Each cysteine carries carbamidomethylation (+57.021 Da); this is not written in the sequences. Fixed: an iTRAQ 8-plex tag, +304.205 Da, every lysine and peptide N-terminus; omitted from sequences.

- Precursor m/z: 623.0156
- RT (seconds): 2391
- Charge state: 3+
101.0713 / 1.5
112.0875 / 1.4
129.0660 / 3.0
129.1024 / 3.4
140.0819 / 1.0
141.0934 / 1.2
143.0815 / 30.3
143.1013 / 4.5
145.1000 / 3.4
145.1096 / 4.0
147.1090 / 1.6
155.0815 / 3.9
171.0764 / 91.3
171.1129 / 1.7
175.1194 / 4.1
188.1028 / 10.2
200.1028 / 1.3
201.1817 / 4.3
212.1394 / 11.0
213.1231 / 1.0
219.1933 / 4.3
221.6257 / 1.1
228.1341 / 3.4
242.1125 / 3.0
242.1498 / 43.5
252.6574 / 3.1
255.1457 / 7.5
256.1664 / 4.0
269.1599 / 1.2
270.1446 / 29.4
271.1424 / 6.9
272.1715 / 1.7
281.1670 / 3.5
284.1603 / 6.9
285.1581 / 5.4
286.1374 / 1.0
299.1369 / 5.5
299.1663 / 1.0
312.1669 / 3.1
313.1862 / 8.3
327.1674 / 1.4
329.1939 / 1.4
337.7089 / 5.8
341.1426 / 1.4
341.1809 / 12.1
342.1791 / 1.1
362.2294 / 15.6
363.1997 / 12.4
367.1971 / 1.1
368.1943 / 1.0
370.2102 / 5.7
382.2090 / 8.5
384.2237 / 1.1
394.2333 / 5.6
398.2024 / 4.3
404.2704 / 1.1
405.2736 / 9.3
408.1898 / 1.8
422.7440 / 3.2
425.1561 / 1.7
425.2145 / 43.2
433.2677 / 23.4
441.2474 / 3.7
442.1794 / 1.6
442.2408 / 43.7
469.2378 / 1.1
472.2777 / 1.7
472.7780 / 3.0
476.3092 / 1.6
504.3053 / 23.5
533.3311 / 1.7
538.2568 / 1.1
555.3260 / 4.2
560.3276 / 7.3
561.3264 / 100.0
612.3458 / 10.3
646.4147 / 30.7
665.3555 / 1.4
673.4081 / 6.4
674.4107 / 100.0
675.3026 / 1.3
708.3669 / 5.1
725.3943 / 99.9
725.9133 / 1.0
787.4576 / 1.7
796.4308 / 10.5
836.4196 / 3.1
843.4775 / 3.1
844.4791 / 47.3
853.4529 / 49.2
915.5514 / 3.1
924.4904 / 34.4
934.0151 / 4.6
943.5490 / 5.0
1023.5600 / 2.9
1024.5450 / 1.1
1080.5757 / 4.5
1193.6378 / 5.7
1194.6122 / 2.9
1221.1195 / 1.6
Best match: GAAGLP[+15.9949]GVAGAP[+15.9949]GLP[+15.9949]GPR
Reliability: 90%
Chemical formula: C74[13C]7H135N24[15N]O25; Monoisotopic mass: 1866.0266 Da; Mass error: -0.9 ppm; Explained intensity: 87%; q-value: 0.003; Taxon: Homo sapiens; Measured neutral mass: 1866.025 Da; Residues whose order the peaks leave open: none
Ion assignments: AG-CO internal (101.0713); immonium R-NH3 (112.0875); AG internal (129.0660); AA internal (143.0815); GP internal (155.0815); P[+15.9949]G internal (171.0764); GL internal (171.1129); y1 (175.1194); AAG internal (200.1028); y4^2 (221.6257); GVA internal (228.1341); GAP[+15.9949] internal (242.1125); AGL internal (242.1498); y2-NH3 (255.1457); P[+15.9949]GV internal (270.1446); y2 (272.1715); GLP[+15.9949] internal (284.1603); GVAG internal (285.1581); GAP[+15.9949]G internal (299.1369); y3-NH3 (312.1669); AAGL internal (313.1862); y3 (329.1939); GLP[+15.9949]G internal (341.1809); b1 (362.2294); y7^2 (363.1997); P[+15.9949]GVAG internal (398.2024); a2 (405.2736); y4-NH3 (425.2145); b2 (433.2677); y4 (442.2408); P[+15.9949]GVAGA internal (469.2378); a3 (476.3092); b3 (504.3053); a4 (533.3311); y5 (555.3260); b4 (561.3264); y6 (612.3458); a5 (646.4147); b5 (674.4107); y7-NH3 (708.3669); y7 (725.3943); b6 (787.4576); y8 (796.4308); y9-NH3 (836.4196); b7 (844.4791); y9 (853.4529); a8 (915.5514); y10 (924.4904); prec^2 (934.0151); b8 (943.5490); y11 (1023.5600); y12 (1080.5757); y13 (1193.6378)

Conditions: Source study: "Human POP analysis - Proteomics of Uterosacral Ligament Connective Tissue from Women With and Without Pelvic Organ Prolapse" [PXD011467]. The biological source of the sample is Homo sapiens. Sample conditions: material: uterosacral ligament connective tissue. Proteins were subjected to digestion with trypsin. Measurements were performed with Q Exactive as the instrument.